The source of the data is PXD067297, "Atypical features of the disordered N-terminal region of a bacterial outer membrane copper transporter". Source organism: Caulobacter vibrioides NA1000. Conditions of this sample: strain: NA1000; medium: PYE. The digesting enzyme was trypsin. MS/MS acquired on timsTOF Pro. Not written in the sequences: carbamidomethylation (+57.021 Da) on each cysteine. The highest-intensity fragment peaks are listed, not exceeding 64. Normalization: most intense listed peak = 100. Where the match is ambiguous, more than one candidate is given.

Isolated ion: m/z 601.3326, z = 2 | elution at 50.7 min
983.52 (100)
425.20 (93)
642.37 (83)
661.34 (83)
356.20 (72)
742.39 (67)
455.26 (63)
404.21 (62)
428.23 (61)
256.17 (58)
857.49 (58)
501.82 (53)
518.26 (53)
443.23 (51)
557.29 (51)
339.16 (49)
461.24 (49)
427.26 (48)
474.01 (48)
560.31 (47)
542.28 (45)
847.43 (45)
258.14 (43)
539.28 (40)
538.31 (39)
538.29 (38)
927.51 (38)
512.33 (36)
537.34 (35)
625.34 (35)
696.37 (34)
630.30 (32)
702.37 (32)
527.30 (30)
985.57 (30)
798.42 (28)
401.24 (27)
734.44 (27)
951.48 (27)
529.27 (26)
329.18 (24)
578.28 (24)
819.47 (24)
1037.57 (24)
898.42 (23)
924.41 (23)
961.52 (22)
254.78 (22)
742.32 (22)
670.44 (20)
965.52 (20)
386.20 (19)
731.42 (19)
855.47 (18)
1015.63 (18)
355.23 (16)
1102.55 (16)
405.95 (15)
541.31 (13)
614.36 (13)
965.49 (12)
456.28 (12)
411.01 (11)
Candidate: GAILWTVGQGLS
Chance of being right: 98%
Modifications: none
Molecular formula: C55H88N14O16
Theoretical neutral mass: 1200.6503 Da
Error: +0.3 ppm
Intensity explained: 27%
Protein: TonB-dependent outer membrane receptor (CCNA_01034, A0A0H3C8G9)
Protein positions: 753-764
Taxon: Caulobacter vibrioides
Peptide ends: one end was not made by the enzyme
Order not fixed by the main ion series: G1-L4, Q9-G10, L11-S12
Fragment annotation:
mz,ion
404.21,y4
461.24,y5
560.31,y6
661.34,y7
847.43,y8
355.23,b4
541.31,b5
642.37,b6
983.52,b10
258.14,y3-H2O
386.20,y4-H2O
443.23,y5-H2O
965.52,b10-H2O